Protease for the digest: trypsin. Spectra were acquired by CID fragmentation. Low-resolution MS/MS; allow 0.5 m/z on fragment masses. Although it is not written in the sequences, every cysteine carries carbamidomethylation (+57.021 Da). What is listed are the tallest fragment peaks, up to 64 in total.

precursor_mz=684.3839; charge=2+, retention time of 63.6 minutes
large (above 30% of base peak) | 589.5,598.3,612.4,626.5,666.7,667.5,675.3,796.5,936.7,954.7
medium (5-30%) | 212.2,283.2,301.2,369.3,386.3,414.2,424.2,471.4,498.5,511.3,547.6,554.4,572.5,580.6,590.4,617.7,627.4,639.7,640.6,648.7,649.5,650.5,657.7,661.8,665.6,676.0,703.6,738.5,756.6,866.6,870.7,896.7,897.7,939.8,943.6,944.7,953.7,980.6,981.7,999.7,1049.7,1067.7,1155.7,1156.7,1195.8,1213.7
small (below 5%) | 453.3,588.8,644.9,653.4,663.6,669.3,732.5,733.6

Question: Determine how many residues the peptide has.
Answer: Its length is 13 residues.

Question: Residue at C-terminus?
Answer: K, lysine.

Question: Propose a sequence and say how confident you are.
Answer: {"ATQLGTIANETIK(+8)": 0.99}

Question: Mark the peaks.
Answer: 369.3 [y3 +TIK(+8)]; 498.5 [y4 +E]; 612.4 [y5 +N]; 796.5 [y7 +IA]; 897.7 [y8 +T]; 954.7 [y9 +G]; 1067.7 [y10 +L]; 598.3 [y11 2+ +Q]; 301.2 [b3 +ATQ]; 414.2 [b4 +L]; 471.4 [b5 +G]; 572.5 [b6 +T]; 756.6 [b8 +IA]; 870.7 [b9 +N]; 999.7 [b10 +E]; 1213.7 [b12 +TI]; 665.6 [y6-H2O]; 1049.7 [y10-H2O]; 283.2 [b3-H2O]; 453.3 [b5-H2O]; 554.4 [b6-H2O]; 738.5 [b8-H2O]; 386.3 [a4]; 1195.8 [y11 or b12-H2O]; 675.3 [p-H2O 2+]